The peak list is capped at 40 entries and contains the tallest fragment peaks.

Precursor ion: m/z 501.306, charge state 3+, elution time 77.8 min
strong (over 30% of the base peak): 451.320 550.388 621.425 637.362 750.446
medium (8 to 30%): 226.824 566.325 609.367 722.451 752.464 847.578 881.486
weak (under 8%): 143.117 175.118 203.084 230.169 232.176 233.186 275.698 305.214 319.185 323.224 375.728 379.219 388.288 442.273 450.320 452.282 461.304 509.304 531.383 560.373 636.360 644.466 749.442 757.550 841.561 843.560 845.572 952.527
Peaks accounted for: {"y1 +K[+304.2071]": 451.320, "y2 +V": 550.388, "y2^2+": 275.698, "y3 +A": 621.425, "y4 +M": 752.464, "b1 +[+304.2071]-F": 452.282, "b2 +G": 509.304, "b3 +G": 566.325, "b4 +A": 637.362, "b5 +L": 750.446, "b6 +M": 881.486, "b7 +A": 952.527, "a4": 609.367, "a5": 722.451, "int MA": 203.084, "intact tag": 305.214}
Peptide call: [+304.2071]-FGGALMAVK[+304.2071]
Probability correct: 99%
Elemental formula: C57[13C]14H118N12[15N]4O16S

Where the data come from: Protease used: trypsin. The mass spectrometer was Orbitrap Fusion Lumos.